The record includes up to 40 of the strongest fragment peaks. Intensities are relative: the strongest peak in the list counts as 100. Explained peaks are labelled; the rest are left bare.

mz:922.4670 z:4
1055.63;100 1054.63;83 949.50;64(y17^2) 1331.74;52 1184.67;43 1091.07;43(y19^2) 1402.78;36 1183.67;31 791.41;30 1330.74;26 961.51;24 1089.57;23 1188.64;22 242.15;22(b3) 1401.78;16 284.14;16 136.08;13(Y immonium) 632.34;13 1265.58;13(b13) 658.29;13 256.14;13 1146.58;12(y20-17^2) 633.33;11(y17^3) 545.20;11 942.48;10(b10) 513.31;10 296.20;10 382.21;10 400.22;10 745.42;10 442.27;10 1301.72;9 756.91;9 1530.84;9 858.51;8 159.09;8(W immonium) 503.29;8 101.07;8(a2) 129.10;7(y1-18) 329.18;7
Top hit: GALIKTDEGGYGCIQPWPELGDATLQEELDALRK, 60%
Apparently also in the isolation window: LSIQAFEPVLIEGSAIR [z=2] - 442.27 b4, 503.29 y5, 632.34 y6, 745.42 y7, 858.51 y8, 1054.63 y10, 1183.67 y11, 1330.74 y12

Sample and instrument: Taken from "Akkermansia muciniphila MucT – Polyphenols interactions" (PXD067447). The sample was obtained from Akkermansia muciniphila ATCC BAA-835. Experimental condition: strain: MucT (ATCC BAA-835); material: cells; medium: basal medium; treatment: vehicle control; time: 21 h. Protease for the digest: trypsin. Fragment spectra were generated by HCD and measured on Orbitrap Exploris 480.